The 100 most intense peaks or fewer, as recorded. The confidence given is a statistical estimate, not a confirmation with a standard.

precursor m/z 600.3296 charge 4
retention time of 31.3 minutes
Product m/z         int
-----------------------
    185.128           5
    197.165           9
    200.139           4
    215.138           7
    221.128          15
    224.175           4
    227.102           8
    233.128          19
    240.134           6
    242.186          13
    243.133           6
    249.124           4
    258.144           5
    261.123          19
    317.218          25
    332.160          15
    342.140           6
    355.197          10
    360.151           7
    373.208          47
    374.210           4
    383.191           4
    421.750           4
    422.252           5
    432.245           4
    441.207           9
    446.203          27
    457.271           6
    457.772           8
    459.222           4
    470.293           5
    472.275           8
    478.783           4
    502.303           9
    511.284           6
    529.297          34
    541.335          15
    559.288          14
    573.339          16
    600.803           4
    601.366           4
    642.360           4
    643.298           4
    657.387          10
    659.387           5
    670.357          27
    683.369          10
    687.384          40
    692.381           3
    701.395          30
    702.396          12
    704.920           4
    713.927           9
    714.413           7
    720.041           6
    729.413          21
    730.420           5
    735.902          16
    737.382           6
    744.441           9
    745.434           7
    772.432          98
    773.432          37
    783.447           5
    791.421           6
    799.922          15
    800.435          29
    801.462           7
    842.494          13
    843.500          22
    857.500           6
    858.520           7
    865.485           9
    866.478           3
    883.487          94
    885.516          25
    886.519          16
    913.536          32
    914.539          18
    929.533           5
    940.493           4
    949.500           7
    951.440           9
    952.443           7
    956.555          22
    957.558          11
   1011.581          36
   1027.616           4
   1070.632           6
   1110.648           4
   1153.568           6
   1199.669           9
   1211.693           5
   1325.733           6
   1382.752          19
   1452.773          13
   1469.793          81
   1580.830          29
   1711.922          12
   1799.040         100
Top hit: KIPYANLESGNTVKPEKPN(deam)GIK (99%)
Elemental formula: C107H176N28O34 | Bond coverage: 16 of 21 | Taxon: Sordaria macrospora | Order not shown by the fragments: K1-I2, P3-Y4, P15-E16, G20-K22
Assigned peaks:
ion	m/z
b2-H2O	224.175
b2	242.186
y3	317.218
internal-PYA	332.160
internal-KPE	355.197
internal-SGNT	360.151
internal-IPY	374.210
internal-PN(deam)GI	383.191
y4	432.245
internal-PYAN	446.203
b4	502.303
y5	529.297
internal-PYANL	559.288
b5	573.339
y6	657.387
a6	659.387
b6-NH3	670.357
y13-NH3++	683.369
b6	687.384
b7-NH3	783.447
y15++	799.922
y8-H2O	865.485
y8	883.487
y18-NH3++	940.493
y9	1011.581
y10	1110.648
y11	1211.693
y12	1325.733
y13	1382.752
y14-NH3	1452.773
y14	1469.793
y15-H2O	1580.830
y16	1711.922

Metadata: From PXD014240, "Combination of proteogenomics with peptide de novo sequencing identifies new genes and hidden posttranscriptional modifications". The sample originates from Sordaria macrospora. Sample details: strain: R19027 (wild type); genotype: wild type; genome: PRJNA391581; material: mycelium; time: 7 days; medium: BMM liquid medium; method: trypsin digestion, pH 8. Proteolysis: trypsin.